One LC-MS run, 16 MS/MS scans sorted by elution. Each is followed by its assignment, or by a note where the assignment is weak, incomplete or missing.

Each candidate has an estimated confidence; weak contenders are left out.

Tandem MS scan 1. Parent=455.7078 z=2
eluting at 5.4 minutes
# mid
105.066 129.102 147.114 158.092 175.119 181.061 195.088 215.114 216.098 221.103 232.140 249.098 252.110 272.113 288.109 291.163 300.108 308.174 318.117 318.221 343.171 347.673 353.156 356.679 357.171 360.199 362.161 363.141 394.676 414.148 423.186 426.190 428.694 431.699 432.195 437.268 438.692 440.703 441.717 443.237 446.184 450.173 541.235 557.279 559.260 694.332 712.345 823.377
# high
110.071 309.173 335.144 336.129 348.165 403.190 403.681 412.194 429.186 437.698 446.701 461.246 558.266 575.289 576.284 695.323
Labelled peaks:
* 175.119 = y1 +R
* 232.140 = y2 +G
* 360.199 = y3 +Q
* 461.246 = y4 +T
* 558.266 = y5 +N(-17.03)
* 695.323 = y6 +H
* 348.165 = y6++
* 823.377 = y7 +Q
* 412.194 = y7++
* 216.098 = b2 +SQ
* 353.156 = b3 +H
* 450.173 = b4 +N(-17.03)
* 158.092 = y1-NH3
* 215.114 = y2-NH3
* 343.171 = y3-NH3
* 443.237 = y4-H2O
* 541.235 = y5-NH3
* 403.190 = y7-H2O++
* 403.681 = y7-NH3++
* 335.144 = b3-H2O
* 336.129 = b3-NH3
* 446.701 = prec-H2O++
* 363.141 = int. QHN(-17.03)
* 110.071 = immonium H
Match: SQHN(-17.03)TQGR
Confidence: leaning, 75%
Also possible: none

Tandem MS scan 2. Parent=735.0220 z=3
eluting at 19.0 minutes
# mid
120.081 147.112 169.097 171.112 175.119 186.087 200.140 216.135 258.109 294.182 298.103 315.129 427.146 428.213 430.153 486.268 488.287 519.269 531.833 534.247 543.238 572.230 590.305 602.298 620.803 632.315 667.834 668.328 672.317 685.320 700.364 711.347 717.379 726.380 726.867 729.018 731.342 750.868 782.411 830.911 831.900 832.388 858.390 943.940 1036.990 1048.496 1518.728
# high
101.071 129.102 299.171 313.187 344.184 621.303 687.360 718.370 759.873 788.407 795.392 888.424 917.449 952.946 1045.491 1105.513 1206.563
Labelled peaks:
* 175.119 = y1 +R
* 519.269 = y4 +C(+71.04)GL
* 590.305 = y5 +A
* 687.360 = y6 +P
* 344.184 = y6++
* 788.407 = y7 +T
* 917.449 = y8 +E
* 1048.496 = y9 +M
* 1105.513 = y10 +G
* 1206.563 = y11 +T
* 667.834 = y12++ +K
* 711.347 = y13++ +S
* 1518.728 = y14 +P
* 759.873 = y14++
* 795.392 = y15++ +A
* 830.911 = y16++ +A
* 888.424 = y17++ +D
* 952.946 = y18++ +E
* 1045.491 = y20++ +GQ
* 171.112 = b2 +IG
* 299.171 = b3 +Q
* 428.213 = b4 +E
* 543.238 = b5 +D
* 685.320 = b7 +AA
* 750.868 = y14-H2O++
* 943.940 = y18-H2O++
* 729.018 = prec-H2O+++
* 169.097 = int. AP
* 186.087 = int. GQ
* 216.135 = int. SK
* 258.109 = int. QE
* 313.187 = int. PSK
* 315.129 = int. GQE
* 602.298 = int. PSKTGM
* 101.071 = immonium Q
Match: IGQEDAAPSKTGMETPAC(+71.04)GLR
Confidence: leaning, 70%
Also possible: none

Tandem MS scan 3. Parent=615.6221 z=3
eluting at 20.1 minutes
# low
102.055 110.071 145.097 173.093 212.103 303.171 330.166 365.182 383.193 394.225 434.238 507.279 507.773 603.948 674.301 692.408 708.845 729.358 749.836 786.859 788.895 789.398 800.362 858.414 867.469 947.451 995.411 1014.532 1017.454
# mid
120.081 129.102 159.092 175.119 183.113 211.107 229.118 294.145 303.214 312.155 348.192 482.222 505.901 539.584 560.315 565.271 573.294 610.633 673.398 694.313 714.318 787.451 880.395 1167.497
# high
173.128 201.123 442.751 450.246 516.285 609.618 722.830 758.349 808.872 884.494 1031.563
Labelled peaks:
* 175.119 = y1 +R
* 450.246 = y4 +GAF
* 565.271 = y5 +D
* 694.313 = y6 +E
* 880.395 = y7 +W
* 1017.454 = y8 +H
* 674.301 = y10++ +C(+71.04)R
* 722.830 = y11++ +P
* 758.349 = y12++ +A
* 505.901 = y12+++
* 808.872 = y13++ +T
* 539.584 = y13+++
* 858.414 = y14++ +V
* 229.118 = b2 +EV
* 330.166 = b3 +T
* 714.318 = y11-NH3++
* 749.836 = y12-NH3++
* 800.362 = y13-NH3++
* 211.107 = b2-H2O
* 312.155 = b3-H2O
* 383.193 = b4-H2O
* 947.451 = b8-H2O
* 102.055 = a1
* 201.123 = a2
* 609.618 = prec-H2O+++
* 145.097 = int. TA-CO
* 173.093 = int. TA
* 110.071 = immonium H
* 120.081 = immonium F
* 159.092 = immonium W
Match: EVTAPC(+71.04)RHWEDGAFR
Confidence: leaning, 75%
Also possible: none

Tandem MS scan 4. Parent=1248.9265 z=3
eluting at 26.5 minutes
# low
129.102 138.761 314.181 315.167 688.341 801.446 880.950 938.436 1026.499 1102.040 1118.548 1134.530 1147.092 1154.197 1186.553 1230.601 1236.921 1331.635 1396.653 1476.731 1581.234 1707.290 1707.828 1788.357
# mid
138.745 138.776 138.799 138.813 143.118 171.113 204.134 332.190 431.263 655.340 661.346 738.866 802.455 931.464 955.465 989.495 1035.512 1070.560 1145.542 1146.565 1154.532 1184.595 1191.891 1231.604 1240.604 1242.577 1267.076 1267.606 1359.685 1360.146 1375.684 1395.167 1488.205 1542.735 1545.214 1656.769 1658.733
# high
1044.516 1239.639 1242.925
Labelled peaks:
* 204.134 = y2 +GK
* 332.190 = y3 +Q
* 431.263 = y4 +V
* 661.346 = y6 +TE
* 989.495 = y9 +GRD
* 1118.548 = y10 +E
* 1375.684 = y13 +GSL
* 688.341 = y13++
* 1476.731 = y14 +T
* 738.866 = y14++
* 880.950 = y17++ +GNL
* 931.464 = y18++ +T
* 1044.516 = y20++ +PE
* 1102.040 = y21++ +D
* 1145.542 = y22++ +S
* 1267.076 = y24++ +NE
* 1395.167 = y27++ +AGK
* 1488.205 = y28++ +W
* 1545.214 = y29++ +N
* 1154.197 = y33+++
* 1191.891 = y34+++ +L
* 171.113 = b2 +AV
* 655.340 = b7
* 955.465 = b9 +NW
* 1026.499 = b10 +A
* 1656.769 = b16
* 1134.530 = b22++
* 129.102 = y1-H2O
* 314.181 = y3-H2O
* 315.167 = y3-NH3
* 1035.512 = y20-H2O++
* 938.436 = b9-NH3
* 143.118 = a2
* 1242.577 = prec-H2O+++
* 1242.925 = prec-NH3+++
* 1154.532 = y33+++ M+1
Match: AVLGENANWAGKNESDPETGNLTGSLEGRDTEVQGK via the M+1 peak
Confidence: fairly confident, 95%
Also possible: none
Modified residues: none; Formula: C155H247N47O61; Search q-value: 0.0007; Species: Akkermansia muciniphila

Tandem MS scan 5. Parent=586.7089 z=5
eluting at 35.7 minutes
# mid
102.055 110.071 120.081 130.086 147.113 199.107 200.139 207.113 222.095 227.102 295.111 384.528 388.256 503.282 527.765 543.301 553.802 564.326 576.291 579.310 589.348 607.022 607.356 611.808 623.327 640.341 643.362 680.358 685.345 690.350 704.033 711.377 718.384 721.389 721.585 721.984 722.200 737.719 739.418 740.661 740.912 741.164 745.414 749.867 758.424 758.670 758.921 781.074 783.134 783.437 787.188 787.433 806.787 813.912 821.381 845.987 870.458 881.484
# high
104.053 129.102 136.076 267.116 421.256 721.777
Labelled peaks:
* 527.765 = y9++
* 576.291 = y10++ +P
* 384.528 = y10+++
* 611.808 = y11++ +A
* 685.345 = y12++ +F
* 749.867 = y13++ +E
* 813.912 = y14++ +K
* 870.458 = y15++ +L
* 680.358 = y18+++ +AEV
* 704.033 = y19+++ +A
* 737.719 = y20+++ +T
* 421.256 = b4
* 589.348 = b6 +PA
* 718.384 = b7 +E
* 102.055 = immonium E
* 110.071 = immonium H
* 120.081 = immonium F
Match: HLGIPAETAAEVLKEFAPPGHRCETVR via the M+1 peak
Confidence: fairly confident, 90%
Also possible: none
Modified residues: none; Formula: C129H206N38O38S; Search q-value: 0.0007; Species: Akkermansia muciniphila

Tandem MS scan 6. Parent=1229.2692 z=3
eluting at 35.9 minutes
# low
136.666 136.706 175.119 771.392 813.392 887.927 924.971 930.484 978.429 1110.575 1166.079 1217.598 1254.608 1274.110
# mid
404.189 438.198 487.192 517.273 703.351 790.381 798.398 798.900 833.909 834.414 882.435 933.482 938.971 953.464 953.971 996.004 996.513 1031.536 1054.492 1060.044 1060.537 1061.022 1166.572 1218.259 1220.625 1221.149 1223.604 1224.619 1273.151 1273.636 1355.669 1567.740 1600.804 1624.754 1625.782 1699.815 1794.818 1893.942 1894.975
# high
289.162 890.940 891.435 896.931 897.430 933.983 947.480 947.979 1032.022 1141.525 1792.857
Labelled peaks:
* 175.119 = y1 +R
* 289.162 = y2 +N
* 404.189 = y3 +D
* 517.273 = y4 +L
* 703.351 = y5 +W
* 790.381 = y6 +S
* 891.435 = y7 +T
* 1054.492 = y8 +Y
* 1141.525 = y9 +S
* 1254.608 = y10 +I
* 1355.669 = y11 +T
* 1567.740 = y13 +PD
* 1624.754 = y14 +G
* 1792.857 = y16 +PA
* 896.931 = y16++
* 953.464 = y17++ +L
* 487.192 = b4
* 771.392 = b6 +KR
* 1110.575 = b9 +PEI
* 798.398 = b14++
* 833.909 = b15++ +A
* 890.940 = b16++ +N
* 1893.942 = b17 +L
* 947.480 = b17++
* 996.004 = b18++ +P
* 1031.536 = b19++ +A
* 1060.044 = b20++ +G
* 1166.079 = b22++ +PD
* 1273.151 = b24++ +TI
* 887.927 = y16-H2O++
* 882.435 = b16-NH3++
* 938.971 = b17-NH3++
* 1223.604 = prec-NH3+++
* 438.198 = int. PAGPD
* 798.900 = b14++ M+1
* 834.414 = b15++ M+1
* 897.430 = y16++ M+1
* 947.979 = b17++ M+1
* 953.971 = y17++ M+1
* 996.513 = b18++ M+1
* 1060.537 = b20++ M+1
* 1166.572 = b22++ M+1
Match: (+26.02)-CKNDKRPEILGAEDANLPAGPDTISYTSWLDNR
Confidence: tentative, 55%
Also possible: none

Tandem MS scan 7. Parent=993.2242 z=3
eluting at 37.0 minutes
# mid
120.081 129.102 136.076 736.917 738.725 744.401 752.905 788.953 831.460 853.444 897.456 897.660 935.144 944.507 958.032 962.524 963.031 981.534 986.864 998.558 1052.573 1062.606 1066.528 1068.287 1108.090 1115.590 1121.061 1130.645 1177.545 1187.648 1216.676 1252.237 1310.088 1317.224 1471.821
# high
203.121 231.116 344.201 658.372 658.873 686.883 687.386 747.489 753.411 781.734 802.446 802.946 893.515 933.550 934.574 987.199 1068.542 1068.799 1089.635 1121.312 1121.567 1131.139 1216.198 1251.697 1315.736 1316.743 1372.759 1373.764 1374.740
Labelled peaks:
* 747.489 = y6
* 933.550 = y8 +AD
* 1089.635 = y10 +GV
* 1315.736 = y12 +PE
* 658.372 = y12++
* 1372.759 = y13 +G
* 686.883 = y13++
* 1471.821 = y14 +V
* 963.031 = y18++
* 998.558 = y19++ +A
* 1062.606 = y20++ +K
* 1131.139 = y21++ +H
* 1187.648 = y22++ +L
* 1216.198 = y23++ +G
* 1251.697 = y24++ +A
* 1317.224 = y25++ +M
* 1373.764 = y26++ +L
* 231.116 = b2 +MV
* 344.201 = b3 +L
* 853.444 = b8
* 981.534 = b9 +K
* 1052.573 = b10 +A
* 753.411 = b14++
* 802.946 = b15++ +V
* 831.460 = b16++ +G
* 944.507 = b18++ +PE
* 1115.590 = b22++
* 129.102 = y1-H2O
* 744.401 = b14-H2O++
* 203.121 = a2
* 986.864 = prec-H2O+++
* 987.199 = prec-NH3+++
* 120.081 = immonium F
* 658.873 = y12++ M+1
* 687.386 = y13++ M+1
* 1316.743 = y12 M+1
Match: MVLMAGLHKAPLN(+0.98)QVGPEGVADFLAIRK via the M+1 peak
Confidence: tentative, 60%
Also possible: MVLMAGLHKAPLNQ(+0.98)VGPEGVADFLAIRK via the M+1 peak (doubtful, 25%)
Species: Akkermansia muciniphila

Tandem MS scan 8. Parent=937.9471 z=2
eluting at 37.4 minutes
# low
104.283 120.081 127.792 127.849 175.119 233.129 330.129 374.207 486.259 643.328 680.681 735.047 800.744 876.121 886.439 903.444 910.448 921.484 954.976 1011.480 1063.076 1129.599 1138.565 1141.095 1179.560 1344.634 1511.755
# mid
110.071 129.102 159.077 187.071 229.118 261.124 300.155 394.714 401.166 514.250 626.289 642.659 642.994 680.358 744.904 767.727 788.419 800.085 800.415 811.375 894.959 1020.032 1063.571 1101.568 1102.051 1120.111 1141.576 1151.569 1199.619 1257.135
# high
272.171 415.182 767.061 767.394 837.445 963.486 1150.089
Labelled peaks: nothing assigned
Match: unidentified

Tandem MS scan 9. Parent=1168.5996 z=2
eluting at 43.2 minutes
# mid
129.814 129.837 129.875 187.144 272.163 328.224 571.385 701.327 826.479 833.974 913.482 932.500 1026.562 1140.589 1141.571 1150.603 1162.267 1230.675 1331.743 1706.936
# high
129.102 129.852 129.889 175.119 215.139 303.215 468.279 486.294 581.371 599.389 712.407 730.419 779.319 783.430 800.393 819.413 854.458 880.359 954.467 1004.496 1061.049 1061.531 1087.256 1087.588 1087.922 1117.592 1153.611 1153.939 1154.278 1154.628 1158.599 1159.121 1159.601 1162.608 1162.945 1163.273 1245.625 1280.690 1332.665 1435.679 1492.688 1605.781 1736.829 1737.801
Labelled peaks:
* 303.215 = y2 +RK
* 819.413 = y6
* 932.500 = y7 +I
* 1061.531 = y8 +E
* 1158.599 = y9 +P
* 1245.625 = y10 +S
* 1332.665 = y11 +S
* 1435.679 = y12 +C
* 1492.688 = y13 +G
* 1605.781 = y14 +L
* 1736.829 = y15 +M
* 1004.496 = y18++ +TGL
* 215.139 = b2 +TL
* 328.224 = b3 +L
* 486.294 = b5 +TG
* 730.419 = b7 +LM
* 129.102 = y1-H2O
* 1140.589 = y9-H2O
* 1141.571 = y9-NH3
* 468.279 = b5-H2O
* 581.371 = b6-H2O
* 712.407 = b7-H2O
* 187.144 = a2
* 272.163 = int. LTG
* 1159.601 = y9 M+1
Match: TLLTGLMLGCSSPEISQWDRK via the M+1 peak
Confidence: confident, 99%
Also possible: none
Modified residues: none; Formula: C101H167N27O32S2; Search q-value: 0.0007; Species: Akkermansia muciniphila

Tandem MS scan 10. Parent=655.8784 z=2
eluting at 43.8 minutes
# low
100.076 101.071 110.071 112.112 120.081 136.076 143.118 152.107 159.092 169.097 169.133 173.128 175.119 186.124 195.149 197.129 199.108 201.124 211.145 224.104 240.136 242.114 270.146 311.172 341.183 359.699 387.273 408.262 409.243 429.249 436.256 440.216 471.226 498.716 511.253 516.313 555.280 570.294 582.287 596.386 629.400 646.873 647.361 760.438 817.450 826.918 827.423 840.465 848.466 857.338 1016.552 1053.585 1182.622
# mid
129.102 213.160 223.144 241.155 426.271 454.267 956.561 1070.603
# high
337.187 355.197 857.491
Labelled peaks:
* 175.119 = y1 +R
* 387.273 = y3 +VL
* 516.313 = y4 +E
* 629.400 = y5 +L
* 760.438 = y6 +M
* 857.491 = y7 +P
* 429.249 = y7++
* 956.561 = y8 +V
* 1070.603 = y9 +N
* 241.155 = b2 +(+26.02)-LT
* 355.197 = b3 +N
* 454.267 = b4 +V
* 840.465 = y7-NH3
* 1053.585 = y9-NH3
* 223.144 = b2-H2O
* 337.187 = b3-H2O
* 436.256 = b4-H2O
* 112.112 = a1
* 213.160 = a2
* 426.271 = a4
* 646.873 = prec-H2O++
* 647.361 = prec-NH3++
* 169.133 = int. VP-CO
* 197.129 = int. VP
* 311.172 = int. NVP
* 471.226 = int. PMLE
* 570.294 = int. PMLEV
Match: (+26.02)-LTNVPMLEVLR
Confidence: fairly confident, 85%
Also possible: none
Modified residues: an acetaldehyde adduct on the N-terminus; Error: -0.4 ppm; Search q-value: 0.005; Species: Akkermansia muciniphila

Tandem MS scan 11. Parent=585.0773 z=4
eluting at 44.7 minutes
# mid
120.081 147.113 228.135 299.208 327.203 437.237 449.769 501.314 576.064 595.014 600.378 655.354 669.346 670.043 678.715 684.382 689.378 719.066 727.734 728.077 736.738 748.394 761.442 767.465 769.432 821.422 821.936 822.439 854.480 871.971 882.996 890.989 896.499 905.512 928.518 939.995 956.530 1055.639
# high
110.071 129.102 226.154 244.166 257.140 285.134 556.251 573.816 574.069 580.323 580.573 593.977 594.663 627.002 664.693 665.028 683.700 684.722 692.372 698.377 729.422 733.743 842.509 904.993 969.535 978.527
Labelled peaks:
* 147.113 = y1 +K
* 244.166 = y2 +P
* 684.722 = y18+++
* 733.743 = y19+++ +F
* 285.134 = b2 +HF
* 556.251 = b5 +GVD
* 593.977 = b15+++
* 939.995 = b16++ +V
* 627.002 = b16+++
* 664.693 = b17+++ +L
* 698.377 = b18+++ +T
* 129.102 = y1-H2O
* 226.154 = y2-H2O
* 327.203 = y3-H2O
* 767.465 = y7-H2O
* 761.442 = y13-NH3++
* 257.140 = a2
* 580.323 = prec-H2O++++
* 580.573 = prec-NH3++++
* 110.071 = immonium H
* 120.081 = immonium F
* 665.028 = b17+++ M+1
Match: HFGVDLEQARRELLDVLTPK via the M+1 peak
Confidence: confident, 99%
Also possible: none
Modified residues: none; Formula: C104H170N30O31; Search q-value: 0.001; Species: Akkermansia muciniphila

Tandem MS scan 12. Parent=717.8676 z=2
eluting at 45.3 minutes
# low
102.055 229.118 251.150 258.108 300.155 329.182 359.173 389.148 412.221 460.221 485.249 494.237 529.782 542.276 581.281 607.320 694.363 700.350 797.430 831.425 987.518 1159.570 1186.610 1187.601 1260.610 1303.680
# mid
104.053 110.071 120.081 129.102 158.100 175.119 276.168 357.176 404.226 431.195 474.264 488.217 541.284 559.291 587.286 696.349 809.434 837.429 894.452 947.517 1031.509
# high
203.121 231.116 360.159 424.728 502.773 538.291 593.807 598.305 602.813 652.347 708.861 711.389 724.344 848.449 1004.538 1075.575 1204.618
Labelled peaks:
* 175.119 = y1 +R
* 276.168 = y2 +T
* 404.226 = y3 +Q
* 541.284 = y4 +H
* 598.305 = y5 +G
* 711.389 = y6 +L
* 848.449 = y7 +H
* 424.728 = y7++
* 947.517 = y8 +V
* 474.264 = y8++
* 1004.538 = y9 +G
* 502.773 = y9++
* 1075.575 = y10 +A
* 538.291 = y10++
* 1204.618 = y11 +E
* 602.813 = y11++
* 1303.680 = y12 +V
* 652.347 = y12++
* 231.116 = b2 +MV
* 360.159 = b3 +E
* 431.195 = b4 +A
* 488.217 = b5 +G
* 587.286 = b6 +V
* 724.344 = b7 +H
* 837.429 = b8 +L
* 894.452 = b9 +G
* 1031.509 = b10 +H
* 1159.570 = b11 +Q
* 1260.610 = b12 +T
* 581.281 = y5-NH3
* 694.363 = y6-NH3
* 831.425 = y7-NH3
* 987.518 = y9-NH3
* 529.782 = y10-NH3++
* 1186.610 = y11-H2O
* 1187.601 = y11-NH3
* 593.807 = y11-H2O++
* 203.121 = a2
* 460.221 = a5
* 559.291 = a6
* 696.349 = a7
* 809.434 = a8
* 708.861 = prec-H2O++
* 229.118 = int. VE
* 251.150 = int. HL
* 258.108 = int. EAG
* 300.155 = int. VEA
* 357.176 = int. VEAG
* 102.055 = immonium E
* 104.053 = immonium M
* 110.071 = immonium H
Match: MVEAGVHLGHQTR
Confidence: confident, 99%
Also possible: none
Modified residues: none; Formula: C60H99N21O18S; Error: +0.6 ppm; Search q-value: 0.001; Species: Akkermansia muciniphila

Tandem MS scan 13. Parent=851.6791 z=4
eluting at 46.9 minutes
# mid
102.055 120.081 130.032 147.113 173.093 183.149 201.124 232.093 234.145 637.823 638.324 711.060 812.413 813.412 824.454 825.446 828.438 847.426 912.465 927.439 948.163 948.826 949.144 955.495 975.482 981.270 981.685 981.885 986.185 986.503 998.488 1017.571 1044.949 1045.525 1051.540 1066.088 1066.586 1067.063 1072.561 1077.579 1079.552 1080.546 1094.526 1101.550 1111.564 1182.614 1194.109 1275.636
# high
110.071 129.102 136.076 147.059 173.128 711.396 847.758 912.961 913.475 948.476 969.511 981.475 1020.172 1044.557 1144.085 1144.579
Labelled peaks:
* 147.113 = y1 +K
* 927.439 = y7
* 998.488 = y8 +A
* 1111.564 = y9 +I
* 948.163 = y25+++
* 1020.172 = y27+++ +CL
* 232.093 = b3 +SGS
* 129.102 = y1-H2O
* 1094.526 = y9-NH3
* 955.495 = y16-H2O++
* 1144.579 = y19-H2O++
* 1194.109 = b23-H2O++
* 102.055 = immonium E
* 110.071 = immonium H
* 136.076 = immonium Y
Match: SGSICLAAAEHGYSQADLLKYIIAYSMDRQK via the M+1 peak
Confidence: tentative, 45%
Also possible: SGSICLAAAEHGYSQ(+0.98)ADLLKYIIAYSMDRQK (doubtful, 15%)

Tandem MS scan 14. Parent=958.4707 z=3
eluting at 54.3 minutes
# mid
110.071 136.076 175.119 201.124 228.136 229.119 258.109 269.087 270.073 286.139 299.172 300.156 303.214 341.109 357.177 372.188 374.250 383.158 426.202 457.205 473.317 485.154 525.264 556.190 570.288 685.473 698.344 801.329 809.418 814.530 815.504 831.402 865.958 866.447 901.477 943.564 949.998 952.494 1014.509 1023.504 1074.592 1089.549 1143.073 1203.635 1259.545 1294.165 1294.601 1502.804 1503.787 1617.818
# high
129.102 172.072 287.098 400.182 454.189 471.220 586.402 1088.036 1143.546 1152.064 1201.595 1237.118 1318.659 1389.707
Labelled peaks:
* 303.214 = y2 +RK
* 374.250 = y3 +A
* 473.317 = y4 +V
* 586.402 = y5 +L
* 685.473 = y6 +V
* 814.530 = y7 +E
* 943.564 = y8 +E
* 1074.592 = y9 +M
* 1203.635 = y10 +E
* 1318.659 = y11 +D
* 1389.707 = y12 +A
* 1502.804 = y13 +L
* 1617.818 = y14 +D
* 809.418 = y14++
* 865.958 = y15++ +L
* 901.477 = y16++ +A
* 1023.504 = y18++ +ED
* 1088.036 = y19++ +E
* 1152.064 = y20++ +Q
* 1201.595 = y21++ +V
* 1237.118 = y22++ +A
* 172.072 = b2 +NG
* 287.098 = b3 +D
* 400.182 = b4 +I
* 471.220 = b5 +A
* 570.288 = b6 +V
* 698.344 = b7 +Q
* 129.102 = y1-H2O
* 949.998 = y17-H2O++
* 1014.509 = y18-H2O++
* 1143.073 = y20-H2O++
* 1143.546 = y20-NH3++
* 269.087 = b3-H2O
* 270.073 = b3-NH3
* 383.158 = b4-NH3
* 454.189 = b5-NH3
* 372.188 = a4
* 201.124 = int. DI-CO
* 228.136 = int. VQ
* 229.119 = int. DI
* 258.109 = int. QE
* 286.139 = int. GDI
* 299.172 = int. AVQ
* 300.156 = int. DIA
* 357.177 = int. VQE
Match: NGDIAVQEEDALDLADEMEEVLVARK via the M+1 peak
Confidence: confident, 99%
Also possible: none
Modified residues: none; Formula: C120H198N32O47S; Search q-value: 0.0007; Species: Akkermansia muciniphila

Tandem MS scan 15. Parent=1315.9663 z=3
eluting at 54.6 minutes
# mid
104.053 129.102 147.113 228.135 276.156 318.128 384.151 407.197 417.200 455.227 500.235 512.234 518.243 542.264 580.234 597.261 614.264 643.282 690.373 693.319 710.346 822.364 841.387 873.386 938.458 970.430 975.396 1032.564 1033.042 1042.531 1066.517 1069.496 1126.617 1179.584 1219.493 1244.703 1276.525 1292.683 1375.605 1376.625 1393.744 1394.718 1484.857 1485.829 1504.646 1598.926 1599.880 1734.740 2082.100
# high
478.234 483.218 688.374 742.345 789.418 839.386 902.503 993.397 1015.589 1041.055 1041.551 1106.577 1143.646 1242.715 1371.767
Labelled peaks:
* 147.113 = y1 +K
* 276.156 = y2 +E
* 407.197 = y3 +M
* 478.234 = y4 +A
* 688.374 = y6 +PI
* 789.418 = y7 +T
* 902.503 = y8 +I
* 1015.589 = y9 +L
* 1143.646 = y10 +Q
* 1242.715 = y11 +V
* 1371.767 = y12 +E
* 1484.857 = y13 +L
* 1041.055 = y19++
* 1106.577 = y20++ +M
* 318.128 = b3 +TTD
* 417.200 = b4 +V
* 518.243 = b5 +T
* 1219.493 = b12
* 1276.525 = b13 +G
* 1375.605 = b14 +V
* 1504.646 = b15 +E
* 1734.740 = b17 +MV
* 129.102 = y1-H2O
* 1126.617 = y10-NH3
* 500.235 = b5-H2O
* 228.135 = int. NL
* 384.151 = int. PGDN
* 483.218 = int. PGDNV
* 542.264 = int. PIAME
* 597.261 = int. PGDNVN
* 104.053 = immonium M
* 1041.551 = y19++ M+1
Match: TTDVTGCCT(-18.01)LP(+15.99)EGVEMVMPGDNVNLEVQLITPIAMEK
Confidence: doubtful, 30%
Also possible: none

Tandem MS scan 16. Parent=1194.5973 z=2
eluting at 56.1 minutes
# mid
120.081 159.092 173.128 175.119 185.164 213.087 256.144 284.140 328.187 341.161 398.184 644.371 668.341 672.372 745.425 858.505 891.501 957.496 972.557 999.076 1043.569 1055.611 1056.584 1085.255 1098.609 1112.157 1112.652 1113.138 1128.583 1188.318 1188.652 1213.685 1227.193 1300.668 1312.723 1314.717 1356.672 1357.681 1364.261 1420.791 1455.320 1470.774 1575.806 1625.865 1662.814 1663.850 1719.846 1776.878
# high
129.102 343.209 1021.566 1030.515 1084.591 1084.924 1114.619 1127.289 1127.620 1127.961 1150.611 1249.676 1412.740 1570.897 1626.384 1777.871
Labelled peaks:
* 175.119 = y1 +R
* 644.371 = y5
* 745.425 = y6 +T
* 858.505 = y7 +L
* 1021.566 = y8 +Y
* 1150.611 = y9 +E
* 1249.676 = y10 +V
* 1412.740 = y11 +Y
* 1575.806 = y12 +Y
* 1719.846 = y14 +GS
* 1776.878 = y15 +G
* 1030.515 = y17++ +PW
* 328.187 = b3 +VID
* 668.341 = b6 +PWG
* 185.164 = a2
* 341.161 = int. PWG
* 398.184 = int. PWGG
* 159.092 = immonium W
* 1777.871 = y15 M+1
Match: VIDPWGGSYYVEYLTNELIR via the M+1 peak
Confidence: confident, 99%
Also possible: none
Modified residues: none; Formula: C112H163N25O33; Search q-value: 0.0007; Species: Akkermansia muciniphila

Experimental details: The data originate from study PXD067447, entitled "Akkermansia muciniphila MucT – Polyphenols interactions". Sample organism: Akkermansia muciniphila ATCC BAA-835. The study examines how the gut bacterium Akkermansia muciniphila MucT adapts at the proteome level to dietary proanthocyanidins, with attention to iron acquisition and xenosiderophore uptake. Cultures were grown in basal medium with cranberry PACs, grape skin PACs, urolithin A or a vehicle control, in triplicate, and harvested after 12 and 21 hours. The digesting enzyme was trypsin. Measured on Orbitrap Exploris 480 (HCD).